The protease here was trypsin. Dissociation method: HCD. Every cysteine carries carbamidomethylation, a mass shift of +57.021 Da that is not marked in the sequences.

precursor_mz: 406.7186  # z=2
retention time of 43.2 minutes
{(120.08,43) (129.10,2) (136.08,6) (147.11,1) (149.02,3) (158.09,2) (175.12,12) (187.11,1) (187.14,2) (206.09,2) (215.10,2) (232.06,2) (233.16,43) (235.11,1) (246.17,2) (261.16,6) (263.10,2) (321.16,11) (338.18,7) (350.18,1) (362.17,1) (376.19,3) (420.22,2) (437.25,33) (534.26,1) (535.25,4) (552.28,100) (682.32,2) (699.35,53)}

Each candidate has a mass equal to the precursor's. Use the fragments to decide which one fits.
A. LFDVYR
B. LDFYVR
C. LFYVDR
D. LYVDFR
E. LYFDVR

Option A, LFDVYR.

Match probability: 99%
Labelled peaks:
120.08  F immonium
136.08  Y immonium
158.09  y1-NH3
175.12  y1
187.11  int(DV-CO)
215.10  int(DV)
233.16  a2
235.11  int(FD-CO)
261.16  b2
263.10  int(FD)
321.16  y2-NH3
338.18  y2
350.18  y5(2+)
362.17  int(FDV)
376.19  b3
420.22  y3-NH3
437.25  y3
535.25  y4-NH3
552.28  y4
682.32  y5-NH3
699.35  y5